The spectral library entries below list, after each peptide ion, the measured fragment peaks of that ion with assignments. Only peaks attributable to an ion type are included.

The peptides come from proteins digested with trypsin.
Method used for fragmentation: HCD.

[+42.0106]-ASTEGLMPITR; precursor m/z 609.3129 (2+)
114.055 17 b1
158.093 13 y1-NH3
173.093 9 a2
175.120 81 y1
201.088 11 b2
284.126 35 b3-H2O
288.120 9 int TEG
413.166 20 b4-H2O
486.305 73 y4
488.198 23 b5
600.326 12 y5-NH3
617.347 58 y5
730.432 16 y6
787.452 100 y7
916.496 37 y8
P(correct): 0.99

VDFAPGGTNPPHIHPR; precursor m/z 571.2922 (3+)
110.072 23 H immonium
112.087 4 R-NH3 immonium
120.081 100 F immonium
127.087 5 int PG-CO
131.082 10 int GT-CO
141.103 3 int AP-CO
155.082 9 int PG
157.110 3 y1-H2O
158.093 4 y1-NH3
159.078 7 int GT
169.098 5 int AP
175.120 35 y1
187.109 11 a2
191.119 6 int FA-CO
212.104 10 int NP
215.104 25 b2
219.113 4 int FA
226.120 7 int APG
235.108 7 int DF-CO
255.147 4 y2-NH3
263.104 7 int DF
272.173 25 y2
295.142 9 int TNP-H2O
313.153 12 int TNP
330.190 4 y5^2+
362.174 21 b3
378.720 4 y6^2+
409.236 17 y3
427.247 29 y7^2+
522.319 6 y4
563.308 4 y10^2+
582.320 3 int PPHIH
583.307 3 y11-NH3^2+
591.812 12 y11^2+
631.831 5 y12-NH3^2+
640.338 25 y12^2+
659.379 7 y5
756.430 25 y6
836.468 4 y7-NH3
853.483 57 y7
967.530 8 y8
1182.627 6 y11
P(correct): 0.99

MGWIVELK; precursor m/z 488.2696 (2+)
129.103 98 y1-H2O
130.087 49 y1-NH3
147.113 82 y1
159.093 100 W immonium
189.070 15 b2
260.198 48 y2
371.231 12 y3-H2O
389.244 14 y3
601.394 18 y5
844.495 25 y7
P(correct): 0.98

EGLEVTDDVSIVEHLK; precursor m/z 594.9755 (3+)
110.072 22 H immonium
129.103 32 y1-H2O
130.087 18 y1-NH3
143.119 17 int GL-CO
147.113 31 y1
159.078 6 a2
169.061 16 b2-H2O
171.114 11 int GL
173.129 45 int VT-CO
183.114 16 int VT-H2O
187.072 25 b2
187.108 14 int VS
189.088 6 int TD-CO
201.124 51 int VT
211.110 6 int EV-H2O
215.140 8 int LE-CO
217.082 16 int TD
229.120 15 int EV
231.063 8 int DD
243.135 29 int LE
251.152 11 int HL
260.197 21 y2
267.110 8 int EH
282.146 26 b3-H2O
300.155 14 b3
302.135 5 int DVS
314.100 4 int TDD-H2O
332.111 56 int TDD
342.203 4 int LEV
366.179 14 int VEH
380.195 4 int EHL
397.258 29 y3
411.187 19 b4-H2O
429.200 9 b4
431.177 15 int VTDD
479.262 12 int IVEH
500.278 4 a5
508.293 8 y4-H2O
510.262 4 b5-H2O
526.300 28 y4
528.273 7 b5
577.809 5 y10^2+
611.307 6 b6-H2O
625.370 56 y5
628.331 7 y11^2+
738.451 31 y6
825.487 100 y7
859.377 6 b8
924.556 17 y8
1039.593 14 y9
1154.608 19 y10
1255.652 16 y11
P(correct): 0.99